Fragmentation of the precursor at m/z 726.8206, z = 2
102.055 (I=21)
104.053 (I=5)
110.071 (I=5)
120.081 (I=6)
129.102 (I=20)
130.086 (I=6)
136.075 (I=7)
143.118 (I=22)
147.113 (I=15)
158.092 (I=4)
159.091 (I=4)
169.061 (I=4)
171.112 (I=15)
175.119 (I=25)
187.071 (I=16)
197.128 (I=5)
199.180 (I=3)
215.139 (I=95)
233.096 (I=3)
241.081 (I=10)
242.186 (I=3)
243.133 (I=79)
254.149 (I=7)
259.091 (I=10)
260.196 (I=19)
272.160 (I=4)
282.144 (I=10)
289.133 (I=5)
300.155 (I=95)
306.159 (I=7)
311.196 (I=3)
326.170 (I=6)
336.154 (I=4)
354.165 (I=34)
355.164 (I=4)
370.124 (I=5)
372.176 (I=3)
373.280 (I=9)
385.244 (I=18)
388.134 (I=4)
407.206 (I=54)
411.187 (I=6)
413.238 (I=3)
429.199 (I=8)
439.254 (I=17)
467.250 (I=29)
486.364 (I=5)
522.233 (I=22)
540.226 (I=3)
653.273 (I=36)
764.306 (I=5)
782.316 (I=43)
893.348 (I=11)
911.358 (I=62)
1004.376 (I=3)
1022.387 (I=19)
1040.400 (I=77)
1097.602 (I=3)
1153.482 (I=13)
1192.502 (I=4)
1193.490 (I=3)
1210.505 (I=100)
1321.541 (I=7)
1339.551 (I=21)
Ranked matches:
* IEGLEEEMDTMR (confidence 99%)
PTMs: none
Chemical formula: C58H97N15O24S2
Calculated mass: 1451.6272 Da
Explained intensity: 83%
Bond coverage: 11 of 11
From protein: Geminin (geminin, Q7JX41)
Location: 143-154
Taxon: Drosophila melanogaster
Precursor neutral mass: 1451.627 Da
Residues whose order the peaks leave open: none
Ions assigned:
175.119	y1
306.159	y2
407.206	y3
522.233	y4
653.273	y5
782.316	y6
911.358	y7
1040.400	y8
1153.482	y9
1210.505	y10
1339.551	y11
243.133	b2
300.155	b3
413.238	b4
158.092	y1-NH3
289.133	y2-NH3
764.306	y6-H2O
893.348	y7-H2O
1022.387	y8-H2O
1192.502	y10-H2O
1321.541	y11-H2O
282.144	b3-H2O
215.139	a2
272.160	a3
385.244	a4
143.118	int(GL-CO)
169.061	int(EG-H2O)
171.112	int(GL)
187.071	int(EG)
233.096	int(TM)
241.081	int(EE-H2O)
259.091	int(EE)
354.165	int(LEE-H2O)
370.124	int(EEE-H2O)
372.176	int(LEE)
388.134	int(EEE)
429.199	int(EGLE)
102.055	imm E
104.053	imm M

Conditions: The sample was sourced from Drosophila melanogaster. The digesting enzyme was trypsin. MS2 spectra: HCD, acquired on Q Exactive.